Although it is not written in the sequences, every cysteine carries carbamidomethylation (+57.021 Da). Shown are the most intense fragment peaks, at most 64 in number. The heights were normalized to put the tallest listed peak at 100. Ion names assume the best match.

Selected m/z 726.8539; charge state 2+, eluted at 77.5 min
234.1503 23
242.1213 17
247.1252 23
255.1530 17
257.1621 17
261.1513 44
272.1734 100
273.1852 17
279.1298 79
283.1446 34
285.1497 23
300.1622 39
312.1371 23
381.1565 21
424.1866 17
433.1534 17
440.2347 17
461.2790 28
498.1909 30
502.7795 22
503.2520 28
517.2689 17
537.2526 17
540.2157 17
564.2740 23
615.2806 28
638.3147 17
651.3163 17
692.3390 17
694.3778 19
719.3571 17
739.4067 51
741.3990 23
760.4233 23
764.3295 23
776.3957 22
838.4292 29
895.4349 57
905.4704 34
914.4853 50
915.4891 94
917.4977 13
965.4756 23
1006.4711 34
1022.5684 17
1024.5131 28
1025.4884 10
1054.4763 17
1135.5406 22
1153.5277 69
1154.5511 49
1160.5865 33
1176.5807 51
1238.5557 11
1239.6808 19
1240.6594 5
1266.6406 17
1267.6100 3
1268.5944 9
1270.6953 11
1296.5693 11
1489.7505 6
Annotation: 272.1734 a2+, 1153.5277 y10+, 895.4349 y8+, 1006.4711 y9-H2O+, 838.4292 y7+, 615.2806 b5+, 461.2790 y4+, 1024.5131 y9+, 1135.5406 y10-H2O+, 257.1621 y2-H2O+, 1266.6406 y11+
Interpretation: WLEEGFTESVQK
Match confidence: almost certain
Runners-up: none found
Molecular formula: C66H97N15O22; Measured neutral mass: 1451.693 Da; Residues whose order the peaks leave open: F6-E8, S9-K12

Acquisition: Biological source: Arabidopsis thaliana. Conditions of this sample: genotype: wild type; material: leaf; treatment: abscisic acid; time: 3 h; medium: soil; extract: persulfidated proteins (tag-switch, streptavidin enrichment). Digestion enzyme: trypsin. Instrument | TripleTOF 5600.